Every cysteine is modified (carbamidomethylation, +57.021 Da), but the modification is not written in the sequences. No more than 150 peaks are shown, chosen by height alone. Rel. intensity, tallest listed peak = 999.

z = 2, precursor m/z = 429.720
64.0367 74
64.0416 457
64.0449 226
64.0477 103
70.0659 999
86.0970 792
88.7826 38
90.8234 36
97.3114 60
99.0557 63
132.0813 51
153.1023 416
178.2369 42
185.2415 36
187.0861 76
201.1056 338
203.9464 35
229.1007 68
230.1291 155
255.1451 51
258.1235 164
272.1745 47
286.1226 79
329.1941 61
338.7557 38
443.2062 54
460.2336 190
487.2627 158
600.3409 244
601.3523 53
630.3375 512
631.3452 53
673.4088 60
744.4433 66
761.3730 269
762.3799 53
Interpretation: PMGLMGPR
P(correct): 99%
Other contenders: none
Theoretical neutral mass: 857.4252 Da
Matched intensity: 60%
Bond coverage: 6 of 7
Protein: Collagen alpha-2(I) chain (COL1A2, P08123)
Position in protein: 92-99
Residues whose order the peaks leave open: P7-R8
Peak labels:
* 70.0659 = imm. P
* 86.0970 = imm. L/I
* 630.3375 = y6
* 201.1056 = a2
* 761.3730 = y7
* 460.2336 = y4
* 258.1235 = a3
* 286.1226 = b3
* 229.1007 = b2
* 329.1941 = y3
* 443.2062 = y4-NH3
* 631.3452 = y6 isotope
* 762.3799 = y7 isotope
* 255.1451 = y2-NH3
* 272.1745 = y2

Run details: Source organism: Homo sapiens. Experimental condition: material: lung tissue; clinical group: adjacent non-malignant lung tissue; method: nanoLC-MS/MS, Q Exactive Plus, data-dependent, label-free. Fragmented using HCD.